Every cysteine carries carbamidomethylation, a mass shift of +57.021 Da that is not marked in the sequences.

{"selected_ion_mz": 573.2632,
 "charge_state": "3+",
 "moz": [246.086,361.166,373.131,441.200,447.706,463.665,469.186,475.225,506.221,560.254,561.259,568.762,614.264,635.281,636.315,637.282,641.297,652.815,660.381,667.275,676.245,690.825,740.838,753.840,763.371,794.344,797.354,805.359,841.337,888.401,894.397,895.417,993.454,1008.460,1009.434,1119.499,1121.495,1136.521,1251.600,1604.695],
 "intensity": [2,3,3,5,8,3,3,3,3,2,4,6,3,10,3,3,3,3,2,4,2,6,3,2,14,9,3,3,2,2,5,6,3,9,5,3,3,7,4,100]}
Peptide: LQ[Ammonia-loss]DEIQNMKEEMAR
P(correct): 0.70
Precursor neutral mass: 1716.768 Da
Labelled peaks: 447.71 = y7++, 469.19 = b4, 560.25 = y9-NH3++, 568.76 = y9++, 635.28 = y5, 763.37 = y6, 794.34 = y13-NH3++, 1008.46 = y8, 1119.50 = y9-NH3, 1136.52 = y9, 1604.70 = y13

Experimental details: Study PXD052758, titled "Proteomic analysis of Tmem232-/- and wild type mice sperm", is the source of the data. Sample origin: Mus musculus. The proteins had been digested by trypsin. Spectrometer: timsTOF Pro. Charge deconvolution was applied to those fragments whose charge was readable.